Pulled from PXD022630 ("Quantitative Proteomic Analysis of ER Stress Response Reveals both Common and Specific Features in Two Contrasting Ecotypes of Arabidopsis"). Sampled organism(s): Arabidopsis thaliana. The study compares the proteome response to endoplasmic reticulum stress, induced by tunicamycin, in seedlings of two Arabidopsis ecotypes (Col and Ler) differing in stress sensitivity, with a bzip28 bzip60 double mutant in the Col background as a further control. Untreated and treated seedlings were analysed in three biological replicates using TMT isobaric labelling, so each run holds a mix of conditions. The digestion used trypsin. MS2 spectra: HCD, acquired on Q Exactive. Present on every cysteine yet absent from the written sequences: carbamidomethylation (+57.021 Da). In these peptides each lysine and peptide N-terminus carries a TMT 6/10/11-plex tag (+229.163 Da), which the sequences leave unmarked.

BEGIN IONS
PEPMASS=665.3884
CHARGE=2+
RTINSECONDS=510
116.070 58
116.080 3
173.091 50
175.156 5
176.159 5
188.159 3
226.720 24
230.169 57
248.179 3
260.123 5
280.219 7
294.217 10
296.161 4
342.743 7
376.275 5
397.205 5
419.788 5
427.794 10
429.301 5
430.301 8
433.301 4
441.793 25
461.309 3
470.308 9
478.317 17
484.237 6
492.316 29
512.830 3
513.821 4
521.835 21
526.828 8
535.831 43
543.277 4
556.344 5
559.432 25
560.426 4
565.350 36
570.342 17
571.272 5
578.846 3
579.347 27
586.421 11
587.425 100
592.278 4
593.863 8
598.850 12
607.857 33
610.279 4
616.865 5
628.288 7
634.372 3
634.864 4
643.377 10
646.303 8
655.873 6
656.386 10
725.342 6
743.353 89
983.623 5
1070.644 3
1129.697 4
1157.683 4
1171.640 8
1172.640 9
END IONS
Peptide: KPPTTSSGP, near certain, 99%
Formula: C53[13C]8H102N12[15N]2O18 | Monoisotopic mass: 1328.7706 Da | Error: -6.2 ppm | Bond coverage: 7 of 8 | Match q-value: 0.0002 | Organism: Arabidopsis thaliana | Observed mass: 1328.762 Da | Residues whose order the peaks leave open: P3-T4
Ion assignments: 587.425 b1; 743.353 y8; 116.070 y1; 230.169 intact tag; 173.091 y2; 535.831 b6^2; 607.857 b8^2; 492.316 b5^2; 579.347 b7^2; 559.432 a1; 441.793 b4^2; 570.342 b7-H2O^2; 598.850 b8-H2O^2; 656.386 prec-H2O^2; 646.303 y7; 526.828 b6-H2O^2; 628.288 y7-H2O; 484.237 internal PPTTS; 725.342 y8-H2O; 397.205 internal PPTT; 571.272 internal PPTTSS; 260.123 y3; 983.623 b5; 560.426 a1 iso1; 1157.683 b7; 1129.697 a7; 296.161 internal PPT